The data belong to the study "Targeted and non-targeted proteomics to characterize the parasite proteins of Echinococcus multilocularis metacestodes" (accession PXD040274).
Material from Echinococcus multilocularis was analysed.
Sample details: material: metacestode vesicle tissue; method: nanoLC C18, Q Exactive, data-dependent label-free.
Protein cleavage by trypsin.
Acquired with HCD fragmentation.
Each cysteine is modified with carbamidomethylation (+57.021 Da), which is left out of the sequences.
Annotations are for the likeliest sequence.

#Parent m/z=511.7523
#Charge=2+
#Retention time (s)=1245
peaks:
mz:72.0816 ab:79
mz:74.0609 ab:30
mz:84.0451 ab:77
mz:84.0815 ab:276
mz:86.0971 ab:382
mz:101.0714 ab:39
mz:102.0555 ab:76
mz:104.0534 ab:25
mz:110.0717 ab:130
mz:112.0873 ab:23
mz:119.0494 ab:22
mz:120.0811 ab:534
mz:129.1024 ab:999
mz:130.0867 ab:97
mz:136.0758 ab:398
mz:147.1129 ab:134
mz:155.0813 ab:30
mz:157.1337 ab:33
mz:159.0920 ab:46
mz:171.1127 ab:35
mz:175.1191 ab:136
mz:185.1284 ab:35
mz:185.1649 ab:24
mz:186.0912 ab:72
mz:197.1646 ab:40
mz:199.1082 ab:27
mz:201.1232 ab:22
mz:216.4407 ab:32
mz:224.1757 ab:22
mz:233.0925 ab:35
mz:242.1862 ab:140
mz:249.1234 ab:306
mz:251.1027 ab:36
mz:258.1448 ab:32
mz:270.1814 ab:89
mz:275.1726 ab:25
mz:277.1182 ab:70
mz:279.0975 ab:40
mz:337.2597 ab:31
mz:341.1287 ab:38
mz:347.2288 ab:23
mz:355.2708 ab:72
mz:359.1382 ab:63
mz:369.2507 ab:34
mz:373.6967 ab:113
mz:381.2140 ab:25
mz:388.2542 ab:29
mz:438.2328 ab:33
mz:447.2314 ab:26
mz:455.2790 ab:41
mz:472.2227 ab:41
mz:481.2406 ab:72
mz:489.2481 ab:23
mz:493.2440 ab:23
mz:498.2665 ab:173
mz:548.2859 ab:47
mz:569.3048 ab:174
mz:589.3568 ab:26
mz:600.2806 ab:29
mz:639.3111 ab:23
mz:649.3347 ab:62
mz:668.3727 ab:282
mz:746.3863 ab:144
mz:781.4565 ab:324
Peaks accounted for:
74.06 → imm T
84.05 → imm E-H2O
84.08 → imm K-NH3
86.10 → imm L/I
101.07 → imm Q
102.06 → imm E
120.08 → imm F
129.10 → y1-H2O
130.09 → y1-NH3
147.11 → y1
249.12 → a2
258.14 → y2-NH3
275.17 → y2
277.12 → b2
341.13 → int PTC-H2O
359.14 → int PTC
373.70 → y6(2+)
388.25 → y3
472.22 → int PTCL
548.29 → y4
600.28 → int PTCLQ
649.33 → y5
746.39 → y6
Proposed sequence: FEPTCLQK
Reliability: 99%
Alternative assignments: -
Modifications: only the fixed ones
Formula: C45H71N11O14S
Theoretical neutral mass: 1021.4903 Da
Error: -0.2 ppm
Intensity explained: 55%
Neutral mass: 1021.490 Da
Order not shown by the fragments: F1-E2
Another precursor seems to contribute: IKIVAPPER (2+), giving y1 175.12, b2 242.19, b3 355.27, y4 498.27, y5 569.30, y6 668.37, y7 781.46